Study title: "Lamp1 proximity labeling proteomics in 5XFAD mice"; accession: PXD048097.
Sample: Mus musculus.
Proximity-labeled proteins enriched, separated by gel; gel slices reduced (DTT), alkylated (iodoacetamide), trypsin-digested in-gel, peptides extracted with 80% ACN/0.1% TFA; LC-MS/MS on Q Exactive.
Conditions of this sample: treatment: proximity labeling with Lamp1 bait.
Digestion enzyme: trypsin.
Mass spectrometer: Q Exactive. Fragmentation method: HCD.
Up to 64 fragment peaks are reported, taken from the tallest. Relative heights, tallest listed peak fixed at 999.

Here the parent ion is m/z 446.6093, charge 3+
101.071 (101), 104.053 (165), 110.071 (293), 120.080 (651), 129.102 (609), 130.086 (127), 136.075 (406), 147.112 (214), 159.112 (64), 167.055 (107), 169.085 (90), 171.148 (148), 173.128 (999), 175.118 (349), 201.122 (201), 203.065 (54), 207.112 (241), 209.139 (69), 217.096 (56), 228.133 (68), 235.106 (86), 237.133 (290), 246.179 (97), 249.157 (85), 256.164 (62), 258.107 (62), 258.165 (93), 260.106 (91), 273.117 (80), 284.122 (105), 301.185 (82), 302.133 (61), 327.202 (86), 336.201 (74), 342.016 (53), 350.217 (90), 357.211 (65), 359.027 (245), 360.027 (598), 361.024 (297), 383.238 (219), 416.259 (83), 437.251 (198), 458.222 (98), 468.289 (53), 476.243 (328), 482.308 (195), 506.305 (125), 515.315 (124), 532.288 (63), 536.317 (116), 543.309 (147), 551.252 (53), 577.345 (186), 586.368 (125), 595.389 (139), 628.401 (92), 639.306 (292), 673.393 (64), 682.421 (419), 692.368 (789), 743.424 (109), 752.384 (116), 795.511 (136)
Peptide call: LKDSVLSLVHVK (prob. 99%)
Mods: none
Elemental formula: C61H108N16O17
Calculated mass: 1336.8078 Da
Intensity explained: 24%
Bonds covered: 8 of 11
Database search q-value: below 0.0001
Order not shown by the fragments: L1-D3, S4-V5
Peak assignments:
101.071 101 unassigned
104.053 165 unassigned
110.071 293 imm H
120.080 651 unassigned
129.102 609 y1-H2O
130.086 127 y1-NH3
136.075 406 unassigned
147.112 214 y1
159.112 64 unassigned
167.055 107 unassigned
169.085 90 unassigned
171.148 148 unassigned
173.128 999 unassigned
175.118 349 unassigned
201.122 201 unassigned
203.065 54 unassigned
207.112 241 unassigned
209.139 69 unassigned
217.096 56 unassigned
228.133 68 unassigned
235.106 86 unassigned
237.133 290 unassigned
246.179 97 y2
249.157 85 unassigned
256.164 62 unassigned
258.107 62 unassigned
258.165 93 unassigned
260.106 91 unassigned
273.117 80 unassigned
284.122 105 unassigned
301.185 82 unassigned
302.133 61 unassigned
327.202 86 unassigned
336.201 74 unassigned
342.016 53 unassigned
350.217 90 unassigned
357.211 65 b3
359.027 245 unassigned
360.027 598 unassigned
361.024 297 unassigned
383.238 219 y3
416.259 83 unassigned
437.251 198 unassigned
458.222 98 unassigned
468.289 53 unassigned
476.243 328 unassigned
482.308 195 y4
506.305 125 unassigned
515.315 124 a5
532.288 63 unassigned
536.317 116 unassigned
543.309 147 b5
551.252 53 unassigned
577.345 186 unassigned
586.368 125 unassigned
595.389 139 y5
628.401 92 unassigned
639.306 292 unassigned
673.393 64 unassigned
682.421 419 y6
692.368 789 unassigned
743.424 109 b7
752.384 116 unassigned
795.511 136 y7
Likely also present: VVGAMQLYSVDR [z=3] - 175.118 (y1), 256.164 (b3), 327.202 (b4), 476.243 (y4), 639.306 (y5), 752.384 (y6)